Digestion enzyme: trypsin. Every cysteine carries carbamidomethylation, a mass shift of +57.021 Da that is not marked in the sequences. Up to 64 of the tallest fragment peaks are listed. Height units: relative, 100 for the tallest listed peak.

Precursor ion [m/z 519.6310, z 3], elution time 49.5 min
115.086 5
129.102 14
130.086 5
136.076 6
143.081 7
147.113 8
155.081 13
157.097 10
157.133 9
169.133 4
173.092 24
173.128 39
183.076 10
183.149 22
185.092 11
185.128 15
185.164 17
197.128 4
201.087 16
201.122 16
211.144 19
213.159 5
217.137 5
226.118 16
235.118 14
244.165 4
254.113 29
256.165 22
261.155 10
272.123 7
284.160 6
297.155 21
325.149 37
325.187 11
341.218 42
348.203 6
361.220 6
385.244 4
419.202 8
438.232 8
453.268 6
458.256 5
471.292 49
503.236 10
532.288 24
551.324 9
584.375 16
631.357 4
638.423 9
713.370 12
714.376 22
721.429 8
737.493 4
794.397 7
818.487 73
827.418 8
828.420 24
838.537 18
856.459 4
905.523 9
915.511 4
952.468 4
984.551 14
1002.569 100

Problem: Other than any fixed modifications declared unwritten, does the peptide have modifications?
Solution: Nope.

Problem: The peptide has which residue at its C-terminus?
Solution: The residue is lysine (K).

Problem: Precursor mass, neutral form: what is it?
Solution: The value is 1555.871 Da, the product of (m/z − 1.00728) and 3.

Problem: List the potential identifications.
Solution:
* EAAALVPSPHLPLNK: high, 99%

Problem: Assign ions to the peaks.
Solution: 115.086 int AA-CO; 129.102 y1-H2O; 130.086 y1-NH3; 143.081 int AA; 147.113 y1; 157.097 int PS-CO; 157.133 int AL-CO; 169.133 int VP-CO; 173.092 a2; 183.076 b2-H2O; 183.149 int LP-CO; 185.092 int PS; 185.128 int AL; 185.164 int LV-CO; 197.128 int VP; 201.087 b2; 211.144 int LP; 213.159 int LV; 235.118 int PH; 254.113 b3-H2O; 256.165 int AAL; 261.155 y2; 272.123 b3; 284.160 int VPS; 325.149 b4-H2O; 325.187 int PLN; 348.203 int PHL; 361.220 y6^2; 419.202 int PSPH; 438.232 b5-H2O; 453.268 y8^2; 471.292 y4; 532.288 int PSPHL; 551.324 y10^2; 584.375 y5; 721.429 y6; 818.487 y7; 905.523 y8; 984.551 y9-H2O; 1002.569 y9
Looks chimeric with: TVTVLAIPPK (2+), giving 201.122 b2; 244.165 y2; 341.218 y3; 638.423 y6; 737.493 y7; 838.537 y8